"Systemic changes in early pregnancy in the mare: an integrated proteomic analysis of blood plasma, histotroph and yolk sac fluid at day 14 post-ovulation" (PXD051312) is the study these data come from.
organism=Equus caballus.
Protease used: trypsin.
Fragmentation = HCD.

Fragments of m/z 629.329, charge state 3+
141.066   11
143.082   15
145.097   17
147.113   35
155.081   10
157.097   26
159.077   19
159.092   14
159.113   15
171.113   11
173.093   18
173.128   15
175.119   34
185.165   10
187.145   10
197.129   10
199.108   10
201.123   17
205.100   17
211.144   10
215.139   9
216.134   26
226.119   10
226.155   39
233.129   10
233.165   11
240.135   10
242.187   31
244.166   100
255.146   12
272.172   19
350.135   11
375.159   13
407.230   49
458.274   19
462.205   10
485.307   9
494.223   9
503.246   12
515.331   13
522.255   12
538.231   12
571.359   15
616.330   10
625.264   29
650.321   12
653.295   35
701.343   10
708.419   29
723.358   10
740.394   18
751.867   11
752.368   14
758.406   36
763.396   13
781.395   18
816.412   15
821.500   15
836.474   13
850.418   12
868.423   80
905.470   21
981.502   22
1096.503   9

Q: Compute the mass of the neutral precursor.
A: It comes to 1884.965 Da, via (m/z − 1.00728) × 3.

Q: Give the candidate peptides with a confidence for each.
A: AALKTASDFISKMDYPK (high, 99%)

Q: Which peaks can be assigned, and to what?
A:
147.113  y1
244.166  y2
407.230  y3
522.255  y4
653.295  y5
781.395  y6
868.423  y7
981.502  y8
701.343  y12++
751.867  y13++
143.082  b2
485.307  b5
758.406  b8
905.470  b9
740.394  b14++
226.155  y2-H2O
850.418  y7-H2O
350.135  internal SDF
462.205  internal SKMD
538.231  internal KMDY
752.368  y13++ isotope
Looks chimeric with: TMQAHPYNTLGGSGNYLHLSVPR (4+), giving y1 175.119, y2 272.172, y4 458.274, y5 571.359, y6 708.419, y7 821.500